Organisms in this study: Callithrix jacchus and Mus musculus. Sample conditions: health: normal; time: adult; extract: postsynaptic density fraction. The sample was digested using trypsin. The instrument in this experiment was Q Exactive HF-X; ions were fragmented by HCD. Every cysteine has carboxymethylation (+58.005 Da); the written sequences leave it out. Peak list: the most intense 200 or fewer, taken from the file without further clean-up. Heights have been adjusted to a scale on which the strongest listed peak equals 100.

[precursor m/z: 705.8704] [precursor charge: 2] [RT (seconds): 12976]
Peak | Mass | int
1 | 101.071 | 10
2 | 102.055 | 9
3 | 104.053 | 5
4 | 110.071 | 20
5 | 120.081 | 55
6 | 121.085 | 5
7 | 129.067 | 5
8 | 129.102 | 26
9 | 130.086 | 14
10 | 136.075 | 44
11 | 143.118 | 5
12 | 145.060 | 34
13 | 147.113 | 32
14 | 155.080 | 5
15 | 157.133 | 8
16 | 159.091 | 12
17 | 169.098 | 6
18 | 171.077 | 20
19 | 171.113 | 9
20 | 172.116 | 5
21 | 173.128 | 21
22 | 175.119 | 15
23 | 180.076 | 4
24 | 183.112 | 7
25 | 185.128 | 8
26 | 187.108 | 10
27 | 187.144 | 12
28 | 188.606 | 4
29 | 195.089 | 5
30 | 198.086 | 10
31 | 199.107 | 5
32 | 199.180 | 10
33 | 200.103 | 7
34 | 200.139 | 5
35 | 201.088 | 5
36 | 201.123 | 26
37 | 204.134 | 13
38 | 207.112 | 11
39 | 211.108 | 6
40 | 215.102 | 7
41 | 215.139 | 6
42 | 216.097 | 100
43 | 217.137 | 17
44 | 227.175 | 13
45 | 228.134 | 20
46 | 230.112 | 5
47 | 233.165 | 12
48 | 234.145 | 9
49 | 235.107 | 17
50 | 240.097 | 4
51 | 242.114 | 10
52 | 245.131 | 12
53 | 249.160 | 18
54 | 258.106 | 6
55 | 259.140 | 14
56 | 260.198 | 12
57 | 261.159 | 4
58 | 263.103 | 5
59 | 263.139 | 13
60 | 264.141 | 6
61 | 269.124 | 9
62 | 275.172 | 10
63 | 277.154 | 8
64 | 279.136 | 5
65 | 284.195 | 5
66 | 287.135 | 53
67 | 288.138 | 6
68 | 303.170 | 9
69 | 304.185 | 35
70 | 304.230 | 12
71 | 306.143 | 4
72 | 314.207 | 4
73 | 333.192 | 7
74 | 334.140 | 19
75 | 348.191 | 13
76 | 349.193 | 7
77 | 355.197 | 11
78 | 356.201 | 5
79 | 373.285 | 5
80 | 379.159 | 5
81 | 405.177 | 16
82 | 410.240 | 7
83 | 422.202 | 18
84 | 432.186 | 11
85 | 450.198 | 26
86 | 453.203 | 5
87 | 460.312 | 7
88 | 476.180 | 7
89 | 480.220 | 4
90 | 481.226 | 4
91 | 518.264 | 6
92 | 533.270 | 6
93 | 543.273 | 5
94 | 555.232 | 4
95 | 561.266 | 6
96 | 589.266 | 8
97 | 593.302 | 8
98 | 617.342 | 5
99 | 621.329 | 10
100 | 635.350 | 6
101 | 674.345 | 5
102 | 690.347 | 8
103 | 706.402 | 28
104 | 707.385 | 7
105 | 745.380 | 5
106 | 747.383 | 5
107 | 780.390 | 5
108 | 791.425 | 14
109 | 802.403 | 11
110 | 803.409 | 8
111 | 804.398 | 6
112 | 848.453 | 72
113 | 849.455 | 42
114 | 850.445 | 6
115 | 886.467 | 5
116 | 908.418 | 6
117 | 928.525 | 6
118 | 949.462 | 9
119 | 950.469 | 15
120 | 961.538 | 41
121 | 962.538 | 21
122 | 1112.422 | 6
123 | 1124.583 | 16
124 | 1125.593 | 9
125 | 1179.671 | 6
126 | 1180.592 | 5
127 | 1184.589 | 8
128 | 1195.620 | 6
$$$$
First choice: SGAAYIGGICSLLK
Certainty: firm
Modified residues: only the fixed ones | Formula: C62H103N15O20S | Theoretical neutral mass: 1409.7225 Da | Explained intensity: 42% | Bonds covered: 11 of 13 | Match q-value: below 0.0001 | From protein: ADAM metallopeptidase domain 22 (ADAM22, A0A8I4A427) | Organism: Callithrix jacchus | Neutral mass: 1409.726 Da | Residues the ladder does not order: S1-G2, G8-I9
Peaks accounted for:
ion	m/z
y1-H2O+	129.10
y1-NH3+	130.09
immonium Y	136.08
b2+	145.06
y1+	147.11
b3-H2O+	198.09
int. GAA	200.10
b3+	216.10
int. IGG	228.13
a4+	259.14
y2+	260.20
b4-H2O+	269.12
b4+	287.14
b4+ isotope	288.14
int. AAY	306.14
int. SLL	314.21
int. AYI	348.19
y3+	373.29
a5+	422.20
b5-H2O+	432.19
b5+	450.20
y4+	460.31
y5+	621.33
y7+	791.43
y8+	848.45
y8+ isotope	849.46
y9+	961.54
y9+ isotope	962.54